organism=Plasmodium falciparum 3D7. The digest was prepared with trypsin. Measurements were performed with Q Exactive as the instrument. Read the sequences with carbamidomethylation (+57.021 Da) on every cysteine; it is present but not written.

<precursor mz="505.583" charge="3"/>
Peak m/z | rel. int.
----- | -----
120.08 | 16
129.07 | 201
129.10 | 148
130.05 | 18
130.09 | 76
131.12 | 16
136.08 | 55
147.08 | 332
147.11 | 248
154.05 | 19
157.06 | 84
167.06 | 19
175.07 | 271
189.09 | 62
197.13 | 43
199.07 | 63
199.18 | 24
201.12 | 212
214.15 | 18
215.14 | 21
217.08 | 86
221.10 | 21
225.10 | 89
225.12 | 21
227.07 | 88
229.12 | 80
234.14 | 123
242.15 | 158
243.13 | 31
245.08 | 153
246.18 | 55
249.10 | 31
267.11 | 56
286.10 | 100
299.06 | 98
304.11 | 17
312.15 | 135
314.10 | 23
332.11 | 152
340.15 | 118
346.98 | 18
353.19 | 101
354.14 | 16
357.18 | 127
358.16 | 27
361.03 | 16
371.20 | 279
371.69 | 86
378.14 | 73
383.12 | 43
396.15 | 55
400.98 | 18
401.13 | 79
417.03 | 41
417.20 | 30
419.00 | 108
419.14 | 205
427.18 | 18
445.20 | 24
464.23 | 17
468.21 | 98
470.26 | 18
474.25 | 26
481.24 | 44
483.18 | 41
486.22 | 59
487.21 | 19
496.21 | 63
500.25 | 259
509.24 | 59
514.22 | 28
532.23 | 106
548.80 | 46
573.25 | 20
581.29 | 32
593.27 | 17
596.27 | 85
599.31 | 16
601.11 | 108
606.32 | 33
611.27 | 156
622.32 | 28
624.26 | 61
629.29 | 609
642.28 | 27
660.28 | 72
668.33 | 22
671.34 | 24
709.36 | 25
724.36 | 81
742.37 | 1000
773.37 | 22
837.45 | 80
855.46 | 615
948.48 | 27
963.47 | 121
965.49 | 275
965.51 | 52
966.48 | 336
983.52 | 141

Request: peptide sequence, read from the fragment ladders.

The precursor m/z of 505.583 at charge 3+ translates to a neutral mass of 1513.727 Da.

y ions, from the C-terminus, starting at water plus a proton (19.018):
y1 147.11: +128.09 = K
y2 234.14: +87.03 = S
y3 371.20: +137.06 = H
y4 500.25: +129.05 = E
y5 629.29: +129.04 = E
y6 742.37: +113.08 = L/I
y7 855.46: +113.09 = L/I
y8 983.52: +128.06 = Q
Subtract the last y ion from the whole peptide (MH+): 531.21 = an unread stretch

Series: b; read from: N-terminus; start: a proton (1.007):
b2 175.07: +174.06 = maybe S + S
b3 304.11: +129.04 = E
b4 419.14: +115.03 = D
b5 532.23: +113.09 = L/I
b6 660.28: +128.05 = Q
b7 773.37: +113.09 = L/I

Putting the steps together: [174.06]EDLQLLEEHSK. This is not a full sequence. I and L are not distinguished.

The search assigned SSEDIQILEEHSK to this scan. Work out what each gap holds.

SS accounts for the 174.06 gap (calc. 174.064).
Peptide mass: 1513.726 Da (calculated).

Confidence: firm
Fragment matches: {"129.10": "y1-H2O+", "130.09": "y1-NH3+", "147.08": "a2+", "147.11": "y1+", "157.06": "b2-H2O+", "175.07": "b2+", "189.09": "int. SE-CO", "199.07": "int. SE-H2O", "201.12": "int. DI-CO", "214.15": "int. IQ-CO", "215.14": "int. LE-CO", "217.08": "int. SE", "225.10": "int. HS", "225.12": "int. LE-H2O", "227.07": "int. ED-H2O", "229.12": "int. DI", "234.14": "y2+", "242.15": "int. IQ", "243.13": "int. LE", "245.08": "int. ED", "249.10": "int. EH-H2O", "267.11": "int. EH", "286.10": "b3-H2O+", "304.11": "b3+", "314.10": "int. SED-H2O", "332.11": "int. SED", "340.15": "int. EDI-H2O", "353.19": "y3-H2O+", "354.14": "int. EHS", "357.18": "int. DIQ", "358.16": "int. EDI", "371.20": "y3+", "371.69": "y6++", "378.14": "int. EEH-H2O", "396.15": "int. EEH", "401.13": "b4-H2O+", "419.14": "b4+", "445.20": "int. SEDI", "470.26": "int. DIQI", "483.18": "int. EEHS", "486.22": "int. EDIQ", "500.25": "y4+", "509.24": "int. LEEH", "514.22": "b5-H2O+", "532.23": "b5+", "548.80": "y9++", "606.32": "y10++", "611.27": "y5-H2O+", "629.29": "y5+", "642.28": "b6-H2O+", "660.28": "b6+", "724.36": "y6-H2O+", "742.37": "y6+", "773.37": "b7+", "837.45": "y7-H2O+", "855.46": "y7+", "983.52": "y8+"}